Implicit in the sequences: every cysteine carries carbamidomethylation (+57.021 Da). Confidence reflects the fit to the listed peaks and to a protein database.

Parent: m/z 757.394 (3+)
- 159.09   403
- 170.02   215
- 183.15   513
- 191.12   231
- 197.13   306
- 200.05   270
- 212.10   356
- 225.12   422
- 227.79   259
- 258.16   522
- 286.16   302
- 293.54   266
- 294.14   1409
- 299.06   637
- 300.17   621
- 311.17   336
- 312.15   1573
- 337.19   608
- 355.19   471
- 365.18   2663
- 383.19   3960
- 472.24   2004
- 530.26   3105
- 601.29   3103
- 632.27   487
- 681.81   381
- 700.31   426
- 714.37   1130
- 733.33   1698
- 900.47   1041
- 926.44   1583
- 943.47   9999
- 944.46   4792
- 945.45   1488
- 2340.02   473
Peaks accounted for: 632.27 -> y(5), 733.33 -> y(6), 943.47 -> y(8), 472.24 -> y(8)²⁺, 225.12 -> b(2), 312.15 -> b(3), 383.19 -> b(4), 530.26 -> b(5), 601.29 -> b(6), 714.37 -> b(7), 900.47 -> b(8), 926.44 -> y(8)-NH3, 294.14 -> b(3)-H2O, 365.18 -> b(4)-H2O, 197.13 -> a(2), 355.19 -> a(4), 212.10 -> int(NP), 258.16 -> int(WV-CO), 286.16 -> int(WV), 159.09 -> immonium W
Sequence: [Gln->pyro-Glu]-QLSAFAIWVQTVPLTCNNPK
Certainty: near certain
Runners-up: none found
PTMs: cyclisation to pyroglutamate on the N-terminus
Calculated monoisotopic mass: 2269.1565 Da
Explained intensity: 76%
Backbone bonds with an ion: 10 of 19
Source protein: Murinoglobulin-1 (Mug1, P28665)
Position in protein: 1339-1358
Measured neutral mass: 2269.160 Da
Order taken from the database: Q1-L2, V9-V12, P13-L14, C16-K20

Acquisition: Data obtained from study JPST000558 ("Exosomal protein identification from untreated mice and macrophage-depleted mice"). The sample was obtained from Mus musculus. Experimental condition: material: plasma-derived exosomes; treatment: macrophage depletion. Cleavage enzyme: trypsin. Spectra from Q Exactive.